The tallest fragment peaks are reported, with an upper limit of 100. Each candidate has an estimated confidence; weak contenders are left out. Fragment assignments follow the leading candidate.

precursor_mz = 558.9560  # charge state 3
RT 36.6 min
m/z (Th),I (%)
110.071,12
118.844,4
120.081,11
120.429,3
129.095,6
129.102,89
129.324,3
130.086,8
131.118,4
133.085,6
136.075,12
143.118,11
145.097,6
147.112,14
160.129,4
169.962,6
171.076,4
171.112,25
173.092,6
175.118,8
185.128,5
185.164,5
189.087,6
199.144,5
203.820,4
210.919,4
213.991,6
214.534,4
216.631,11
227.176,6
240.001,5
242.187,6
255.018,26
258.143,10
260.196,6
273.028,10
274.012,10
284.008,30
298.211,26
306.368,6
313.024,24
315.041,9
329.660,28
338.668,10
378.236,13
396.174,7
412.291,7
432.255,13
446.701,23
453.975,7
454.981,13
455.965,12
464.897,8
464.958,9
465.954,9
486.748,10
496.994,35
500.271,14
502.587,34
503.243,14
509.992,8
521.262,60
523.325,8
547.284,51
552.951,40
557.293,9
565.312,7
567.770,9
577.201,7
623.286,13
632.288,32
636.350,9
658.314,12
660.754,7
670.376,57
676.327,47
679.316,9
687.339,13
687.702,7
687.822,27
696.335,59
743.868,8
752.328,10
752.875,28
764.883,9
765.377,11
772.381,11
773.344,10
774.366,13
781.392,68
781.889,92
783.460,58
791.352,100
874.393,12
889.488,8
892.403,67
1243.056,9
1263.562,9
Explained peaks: 147.112 (y1) | 432.255 (y3) | 216.631 (y3^2+) | 547.284 (y4) | 676.327 (y5) | 338.668 (y5^2+) | 791.352 (y6) | 396.174 (y6^2+) | 892.403 (y7) | 446.701 (y7^2+) | 503.243 (y8^2+) | 567.770 (y9^2+) | 1263.562 (y10) | 632.288 (y10^2+) | 696.335 (y11^2+) | 752.875 (y12^2+) | 781.392 (y13^2+) | 521.262 (y13^3+) | 171.112 (b2) | 412.291 (b4) | 670.376 (b6) | 783.460 (b7) | 500.271 (b9^2+) | 764.883 (b13^2+) | 129.102 (y1-H2O) | 130.086 (y1-NH3) | 258.143 (y2-H2O) | 658.314 (y5-H2O) | 329.660 (y5-H2O^2+) | 773.344 (y6-H2O) | 874.393 (y7-H2O) | 623.286 (y10-H2O^2+) | 687.339 (y11-H2O^2+) | 687.822 (y11-NH3^2+) | 743.868 (y12-H2O^2+) | 772.381 (y13-H2O^2+) | 523.325 (b5-H2O) | 143.118 (a2) | 552.951 (precursor-H2O^3+) | 242.187 (LK internal) | 781.889 (y13^2+ isotope)
First choice: LGLKEELTDEDREK
Match confidence: 0.99
Modified residues: none; Monoisotopic mass: 1673.8472 Da; Mass error: -0.6 ppm; Intensity explained: 68%; Bonds covered: 12 of 13; Protein: Centrosomal protein kizuna (KIZ, Q2M2Z5); Protein's organism: Homo sapiens; Precursor neutral mass: 1673.846 Da; Residues whose order the peaks leave open: R12-E13

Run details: Organism(s): Homo sapiens. Fragmentation method: HCD.